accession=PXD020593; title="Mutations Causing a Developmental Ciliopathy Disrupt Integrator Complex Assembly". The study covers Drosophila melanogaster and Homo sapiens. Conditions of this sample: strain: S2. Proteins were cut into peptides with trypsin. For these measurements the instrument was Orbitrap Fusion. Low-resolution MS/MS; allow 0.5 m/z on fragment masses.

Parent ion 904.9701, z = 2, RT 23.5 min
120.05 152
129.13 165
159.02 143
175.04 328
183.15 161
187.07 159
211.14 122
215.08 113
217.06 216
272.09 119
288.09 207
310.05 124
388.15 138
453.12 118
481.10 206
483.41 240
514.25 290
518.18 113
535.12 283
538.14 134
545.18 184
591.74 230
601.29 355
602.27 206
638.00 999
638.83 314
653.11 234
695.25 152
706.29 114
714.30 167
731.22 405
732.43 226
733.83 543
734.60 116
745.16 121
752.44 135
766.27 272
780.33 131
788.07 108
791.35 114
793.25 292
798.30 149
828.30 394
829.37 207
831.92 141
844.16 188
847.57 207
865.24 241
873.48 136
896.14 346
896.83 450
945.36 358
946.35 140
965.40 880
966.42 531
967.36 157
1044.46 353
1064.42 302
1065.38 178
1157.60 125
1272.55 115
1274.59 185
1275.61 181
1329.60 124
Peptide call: FSANDPIVHNLSPLER
Confidence in the match: very high
Could also be: none in contention
PTMs: none; Formula: C80H125N23O25; Theoretical neutral mass: 1807.9217 Da; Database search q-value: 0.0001
Peak identities: y11^2 = 638.00; y8 = 965.40; y8 isotope = 966.42; p-NH3^2 = 896.83; y7 = 828.30; y5 = 601.29; p-H2O^2 = 896.14; y1 = 175.04; y9 = 1064.42; y4 = 514.25; b5 = 535.12; y8^2 = 483.41; b2-H2O = 217.06; y7 isotope = 829.37; b3-H2O = 288.09; y11 = 1274.59; y11 isotope = 1275.61; y9 isotope = 1065.38; y6 = 714.30; y12^2 = 695.25; y13^2 = 752.44; b7 = 745.16; b5-NH3 = 518.18; y14^2 = 788.07